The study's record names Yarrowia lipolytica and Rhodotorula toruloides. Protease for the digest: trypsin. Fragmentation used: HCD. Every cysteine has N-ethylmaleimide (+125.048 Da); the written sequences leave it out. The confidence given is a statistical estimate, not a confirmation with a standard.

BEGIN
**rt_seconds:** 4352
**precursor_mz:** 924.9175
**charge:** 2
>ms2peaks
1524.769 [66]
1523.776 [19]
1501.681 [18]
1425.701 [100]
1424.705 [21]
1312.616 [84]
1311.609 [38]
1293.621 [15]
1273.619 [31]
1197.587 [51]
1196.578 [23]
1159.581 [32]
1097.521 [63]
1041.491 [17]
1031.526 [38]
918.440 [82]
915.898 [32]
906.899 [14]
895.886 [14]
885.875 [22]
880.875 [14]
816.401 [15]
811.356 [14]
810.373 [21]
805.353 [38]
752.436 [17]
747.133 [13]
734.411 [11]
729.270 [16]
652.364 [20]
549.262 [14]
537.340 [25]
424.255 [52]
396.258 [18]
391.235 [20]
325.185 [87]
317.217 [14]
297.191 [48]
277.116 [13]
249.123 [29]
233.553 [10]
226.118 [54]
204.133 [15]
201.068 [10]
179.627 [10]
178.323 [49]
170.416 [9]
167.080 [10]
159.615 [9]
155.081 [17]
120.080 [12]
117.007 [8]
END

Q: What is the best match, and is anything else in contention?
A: EFACNGAIIEDEDLGK
Confidence: very high

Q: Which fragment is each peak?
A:
mz,ion
120.080,imm(F)
204.133,y_2
249.123,a_2
277.116,b_2
317.217,y_3
729.270,b_6-H2O
805.353,y_7
918.440,y_8
1031.526,y_9
1159.581,y_11
1273.619,y_12
1501.681,y_13

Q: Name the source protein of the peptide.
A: Rab escort protein (Rt10032_c01g0599, A0A511K8B2, Rhodotorula toruloides), residues 477 to 492; it is shared, with other genes numbering 4.